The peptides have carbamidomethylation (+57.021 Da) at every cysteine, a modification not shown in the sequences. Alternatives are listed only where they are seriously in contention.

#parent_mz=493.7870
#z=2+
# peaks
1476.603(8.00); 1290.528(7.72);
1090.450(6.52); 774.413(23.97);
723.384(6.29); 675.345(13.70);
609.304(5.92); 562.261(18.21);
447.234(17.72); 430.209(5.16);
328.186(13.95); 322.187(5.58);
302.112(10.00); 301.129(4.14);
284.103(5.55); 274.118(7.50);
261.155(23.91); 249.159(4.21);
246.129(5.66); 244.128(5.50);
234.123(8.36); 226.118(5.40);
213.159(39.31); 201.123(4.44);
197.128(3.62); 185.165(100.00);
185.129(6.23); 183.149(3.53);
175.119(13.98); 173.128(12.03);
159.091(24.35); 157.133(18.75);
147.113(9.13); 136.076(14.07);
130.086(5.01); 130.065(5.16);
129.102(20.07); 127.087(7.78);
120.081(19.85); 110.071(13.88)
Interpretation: VIVIDWNK
Confidence: 99%
Mods: none
Elemental formula: C47H75N11O12
Error: -0.2 ppm
Matched intensity: 64%
Precursor neutral mass: 985.559 Da
Order taken from the database: V1-I2
Annotation: y1-H2O (129.102) | y1-NH3 (130.086) | y1 (147.113) | imm. W (159.091) | a2 (185.165) | b2 (213.159) | y2-NH3 (244.128) | y2 (261.155) | internal-DW-CO (274.118) | internal-WN (301.129) | internal-DW (302.112) | internal-VID (328.186) | y3-NH3 (430.209) | y3 (447.234) | y4 (562.261) | y5 (675.345) | y6 (774.413)

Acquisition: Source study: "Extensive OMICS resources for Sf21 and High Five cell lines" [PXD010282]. Organisms in this study: Spodoptera frugiperda and Trichoplusia ni. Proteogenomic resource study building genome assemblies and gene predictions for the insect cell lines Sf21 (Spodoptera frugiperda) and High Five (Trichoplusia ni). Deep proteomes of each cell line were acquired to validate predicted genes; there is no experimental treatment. Recorded for this sample: strain: Sf21; material: cells; extract: tryptic peptides, high pH reversed-phase prefractionated; method: MaxQuant Andromeda peak list, HCD FTMS. Proteolysis was carried out with trypsin. Where isotope peaks gave a fragment's charge, it was converted to its singly charged m/z.